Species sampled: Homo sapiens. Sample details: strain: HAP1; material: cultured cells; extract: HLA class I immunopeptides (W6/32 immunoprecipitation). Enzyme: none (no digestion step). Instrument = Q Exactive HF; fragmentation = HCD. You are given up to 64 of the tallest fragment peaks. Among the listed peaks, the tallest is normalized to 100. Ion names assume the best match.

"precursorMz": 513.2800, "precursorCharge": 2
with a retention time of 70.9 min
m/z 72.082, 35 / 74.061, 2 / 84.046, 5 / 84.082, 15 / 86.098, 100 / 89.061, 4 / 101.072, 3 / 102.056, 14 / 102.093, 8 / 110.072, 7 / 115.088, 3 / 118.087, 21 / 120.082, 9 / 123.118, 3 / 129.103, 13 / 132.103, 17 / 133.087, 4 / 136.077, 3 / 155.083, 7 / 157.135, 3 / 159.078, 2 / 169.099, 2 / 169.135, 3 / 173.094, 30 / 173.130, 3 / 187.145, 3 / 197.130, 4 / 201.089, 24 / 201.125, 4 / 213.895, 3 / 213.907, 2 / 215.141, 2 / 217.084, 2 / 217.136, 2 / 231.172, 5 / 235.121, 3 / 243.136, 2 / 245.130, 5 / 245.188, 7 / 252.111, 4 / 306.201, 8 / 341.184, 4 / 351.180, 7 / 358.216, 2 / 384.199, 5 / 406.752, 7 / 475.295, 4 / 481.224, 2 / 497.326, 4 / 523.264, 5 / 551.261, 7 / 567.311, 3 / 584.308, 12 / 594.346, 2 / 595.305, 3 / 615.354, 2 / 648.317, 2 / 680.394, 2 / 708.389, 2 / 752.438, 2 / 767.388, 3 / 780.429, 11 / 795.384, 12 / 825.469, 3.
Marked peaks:
72.082,V immonium
84.046,E-18 immonium
86.098,L/I immonium
102.056,E immonium
110.072,H immonium
118.087,y1
120.082,F immonium
173.094,a2
201.089,b2
217.136,int. PF-28
231.172,y2
235.121,int. HP
245.130,int. PF
252.111,int. NH
351.180,int. VNH
358.216,int. PFI
475.295,y4
523.264,a5
551.261,b5
648.317,b6
767.388,a7
795.384,b7
825.469,y7
Matches:
  AEVNHPFIV [0.99]
PTMs: none
Precursor mass error: +11.0 ppm
Share of listed intensity explained: 62%
Backbone bonds with an ion: 5 of 8
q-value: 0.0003
From protein: Ribosomal protein S6 kinase alpha-2 (RPS6KA2, Q15349)
Protein positions: 114-122
Species: Homo sapiens
Neutral mass: 1024.545 Da